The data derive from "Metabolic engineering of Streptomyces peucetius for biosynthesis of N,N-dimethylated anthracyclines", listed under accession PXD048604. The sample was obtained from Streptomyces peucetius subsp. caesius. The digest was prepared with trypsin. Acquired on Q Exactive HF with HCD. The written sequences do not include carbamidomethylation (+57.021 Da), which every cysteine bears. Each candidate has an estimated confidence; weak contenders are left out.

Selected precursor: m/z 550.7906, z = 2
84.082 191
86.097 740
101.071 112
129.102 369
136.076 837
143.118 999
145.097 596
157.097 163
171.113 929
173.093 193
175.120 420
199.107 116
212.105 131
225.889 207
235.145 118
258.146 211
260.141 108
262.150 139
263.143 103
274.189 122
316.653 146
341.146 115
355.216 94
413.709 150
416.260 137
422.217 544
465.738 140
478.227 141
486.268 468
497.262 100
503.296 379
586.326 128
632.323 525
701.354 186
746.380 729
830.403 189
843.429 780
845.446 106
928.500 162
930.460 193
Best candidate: GLSPNESLQR
Posterior probability: 0.99
Other candidates: none
Modifications: none; Error: +4.0 ppm; Share of listed intensity explained: 59%; Bonds covered: 6 of 9; Protein: Acyl-CoA thioesterase II (OGH68_04575, A0ABY6I4K4); Taxon: Streptomyces peucetius; Order not shown by the fragments: G1-L2, N5-E6, L8-Q9
Peaks accounted for: imm L/I = 86.097, imm Q = 101.071, a2 = 143.118, b2 = 171.113, y1 = 175.120, internal-PN = 212.105, b3 = 258.146, internal-PNE = 341.146, y7-17^2+ = 413.709, y3 = 416.260, y7^2+ = 422.217, y8^2+ = 465.738, y4-17 = 486.268, y4 = 503.296, y6 = 746.380, y7 = 843.429, y8 = 930.460